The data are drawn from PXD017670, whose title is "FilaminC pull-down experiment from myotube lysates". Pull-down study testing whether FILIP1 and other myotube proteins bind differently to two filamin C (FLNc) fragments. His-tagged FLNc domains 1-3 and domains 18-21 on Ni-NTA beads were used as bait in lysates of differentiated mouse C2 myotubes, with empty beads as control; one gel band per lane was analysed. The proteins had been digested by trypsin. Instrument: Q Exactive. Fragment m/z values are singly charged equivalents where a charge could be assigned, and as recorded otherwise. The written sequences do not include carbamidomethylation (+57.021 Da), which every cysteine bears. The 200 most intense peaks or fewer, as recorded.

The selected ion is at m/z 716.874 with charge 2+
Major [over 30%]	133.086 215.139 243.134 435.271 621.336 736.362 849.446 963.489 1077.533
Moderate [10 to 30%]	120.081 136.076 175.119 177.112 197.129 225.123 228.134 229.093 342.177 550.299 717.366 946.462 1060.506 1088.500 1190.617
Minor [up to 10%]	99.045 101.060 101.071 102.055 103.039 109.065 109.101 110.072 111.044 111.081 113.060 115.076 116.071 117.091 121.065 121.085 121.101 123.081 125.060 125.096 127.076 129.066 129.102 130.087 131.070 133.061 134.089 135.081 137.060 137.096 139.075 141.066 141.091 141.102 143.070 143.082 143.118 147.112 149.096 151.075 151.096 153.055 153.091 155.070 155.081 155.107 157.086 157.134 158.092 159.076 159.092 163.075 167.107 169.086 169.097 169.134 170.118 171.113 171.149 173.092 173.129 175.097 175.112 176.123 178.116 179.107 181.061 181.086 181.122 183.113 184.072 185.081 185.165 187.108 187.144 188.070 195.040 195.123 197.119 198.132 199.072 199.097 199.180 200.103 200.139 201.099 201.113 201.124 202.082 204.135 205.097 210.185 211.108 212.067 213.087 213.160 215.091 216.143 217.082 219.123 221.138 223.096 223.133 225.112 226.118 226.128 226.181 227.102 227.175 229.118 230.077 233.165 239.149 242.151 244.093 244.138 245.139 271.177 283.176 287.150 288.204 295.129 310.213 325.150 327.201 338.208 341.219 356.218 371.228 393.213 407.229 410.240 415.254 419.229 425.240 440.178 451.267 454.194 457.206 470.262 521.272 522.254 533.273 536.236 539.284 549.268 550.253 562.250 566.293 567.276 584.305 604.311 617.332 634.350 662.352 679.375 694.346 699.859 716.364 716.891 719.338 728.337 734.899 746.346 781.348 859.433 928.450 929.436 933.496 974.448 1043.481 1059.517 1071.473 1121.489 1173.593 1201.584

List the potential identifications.
ELINNLDADFLR (confidence 0.99)

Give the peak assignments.
175.12 y1 | 288.20 y2 | 435.27 y3 | 550.30 y4 | 621.34 y5 | 736.36 y6 | 849.45 y7 | 963.49 y8 | 1077.53 y9 | 1190.62 y10 | 243.13 b2 | 356.22 b3 | 470.26 b4 | 584.31 b5 | 158.09 y1-17 | 271.18 y2-17 | 533.27 y4-17 | 604.31 y5-17 | 719.34 y6-17 | 946.46 y8-17 | 1059.52 y9-18 | 1060.51 y9-17 | 1173.59 y10-17 | 225.12 b2-18 | 338.21 b3-18 | 566.29 b5-18 | 567.28 b5-17 | 679.38 b6-18 | 102.06 a1 | 215.14 a2 | 199.18 LI-28 internal | 200.14 IN-28 internal | 201.10 NN-28 internal | 201.12 LD-28 internal | 227.18 LI internal | 228.13 IN internal | 229.09 NN internal | 229.12 LD internal | 341.22 LIN internal | 342.18 INN internal | 457.21 NNLD internal | 120.08 Imm-F | 121.09 Imm-F 13C | 176.12 y1 13C | 216.14 a2 13C | 226.13 b2-18 13C | 244.14 b2 13C | 245.14 b2 13C2